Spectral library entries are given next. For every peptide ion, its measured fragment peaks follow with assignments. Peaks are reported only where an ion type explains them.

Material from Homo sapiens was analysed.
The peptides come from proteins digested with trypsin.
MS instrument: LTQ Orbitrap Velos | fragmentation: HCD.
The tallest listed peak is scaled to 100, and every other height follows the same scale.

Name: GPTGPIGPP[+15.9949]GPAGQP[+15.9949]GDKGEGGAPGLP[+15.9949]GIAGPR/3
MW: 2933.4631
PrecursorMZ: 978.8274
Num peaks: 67
226.119 5 internal-GPA
238.118 10 b3-18
255.146 3 y2-17
256.128 9 b3
268.129 6 internal-GPP[+15.9949]
268.166 8 internal-GPI
284.161 3 internal-GLP[+15.9949]
286.104 11 internal-P[+15.9949]GD
295.140 10 b4-18
312.168 3 y3-17
313.149 11 b4
325.153 2 internal-GPP[+15.9949]G
325.189 6 internal-GPIG
329.194 6 y3
339.167 5 internal-P[+15.9949]GPA
354.178 2 internal-PAGQ
355.196 2 internal-P[+15.9949]GIA
370.170 3 internal-AGQP[+15.9949]
381.213 8 internal-IGPP[+15.9949]
382.211 3 a5
392.192 3 b5-18
396.188 8 internal-P[+15.9949]GPAG
400.231 8 y4
410.204 2 b5
414.197 15 internal-P[+15.9949]GDK
436.220 6 internal-PP[+15.9949]GPA
466.269 3 internal-PTGPI
475.774 2 y10^2+
493.240 9 internal-PP[+15.9949]GPAG
495.289 12 a6
505.277 13 b6-18
523.290 7 b6
524.251 6 internal-P[+15.9949]GPAGQ
552.317 7 a7
562.301 10 b7-18
570.338 3 y6
580.309 11 b7
600.266 7 internal-P[+15.9949]GDKGE
666.360 6 y7-17
683.383 52 y7
725.394 5 y16^2+
725.896 6 y16^2+ 13C
796.466 3 y8
853.487 8 y9
858.939 2 y19-18^2+
867.939 18 y19^2+
933.510 3 y10-17
950.540 100 y10
1015.523 3 b12
1021.581 10 y11
1044.536 7 y23^2+
1073.040 6 y24^2+
1073.534 9 y24^2+ 13C
1078.607 13 y12
1129.561 17 y25^2+
1135.620 40 y13
1169.083 2 y26-18^2+
1169.572 6 y26-17^2+
1178.094 29 y26^2+
1200.604 7 b14
1206.606 12 y27^2+
1264.655 11 y14
1321.686 32 y15
1449.786 18 y16
1621.829 3 y18
1734.877 34 y19
2258.137 2 y25
Match probability: 90%